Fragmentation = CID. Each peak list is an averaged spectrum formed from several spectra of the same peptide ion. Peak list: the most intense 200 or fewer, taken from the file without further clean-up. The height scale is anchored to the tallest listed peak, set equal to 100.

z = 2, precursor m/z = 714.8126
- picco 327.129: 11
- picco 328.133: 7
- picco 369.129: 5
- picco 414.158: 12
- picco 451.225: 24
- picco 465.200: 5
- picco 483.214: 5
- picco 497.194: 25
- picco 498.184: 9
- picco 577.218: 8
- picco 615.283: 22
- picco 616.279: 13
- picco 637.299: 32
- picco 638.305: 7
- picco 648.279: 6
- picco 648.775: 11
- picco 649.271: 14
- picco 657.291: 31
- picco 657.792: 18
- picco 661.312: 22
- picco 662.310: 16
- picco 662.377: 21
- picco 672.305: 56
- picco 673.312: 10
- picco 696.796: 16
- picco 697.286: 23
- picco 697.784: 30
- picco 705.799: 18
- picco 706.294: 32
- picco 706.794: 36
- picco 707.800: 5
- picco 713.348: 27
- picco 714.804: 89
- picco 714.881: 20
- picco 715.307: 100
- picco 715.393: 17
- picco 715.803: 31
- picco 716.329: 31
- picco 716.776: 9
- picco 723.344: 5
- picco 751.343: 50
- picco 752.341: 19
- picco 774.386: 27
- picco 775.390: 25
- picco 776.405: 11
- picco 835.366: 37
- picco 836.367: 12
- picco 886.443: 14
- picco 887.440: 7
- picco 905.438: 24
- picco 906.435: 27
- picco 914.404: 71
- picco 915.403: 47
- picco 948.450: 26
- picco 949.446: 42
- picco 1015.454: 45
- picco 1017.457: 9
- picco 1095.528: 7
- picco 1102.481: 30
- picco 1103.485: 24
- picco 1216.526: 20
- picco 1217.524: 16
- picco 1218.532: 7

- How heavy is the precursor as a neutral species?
  M = (m/z − 1.00728) × 2 = 1427.611 Da.

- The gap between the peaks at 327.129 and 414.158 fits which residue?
  The residue matching the gap of 87.029 is serine (S), residue mass 87.032.

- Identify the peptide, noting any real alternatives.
  DPNSTYNWFER (99%)

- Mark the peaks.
  327.13: b3, 414.16: b4, 451.23: y3, 497.19: b5-18, 637.30: y4, 638.31: y4 isotope, 648.78: y10-17^2, 649.27: y10-17^2 isotope, 657.29: y10^2, 657.79: y10^2 isotope, 705.80: parent-18^2, 706.29: parent-17^2, 706.79: parent-17^2 isotope, 714.80: parent^2, 715.31: parent^2 isotope, 715.80: parent^2 2nd isotope, 751.34: y5, 752.34: y5 isotope, 914.40: y6, 915.40: y6 isotope, 1015.45: y7, 1102.48: y8, 1103.49: y8 isotope, 1216.53: y9, 1217.52: y9 isotope, 1218.53: y9 2nd isotope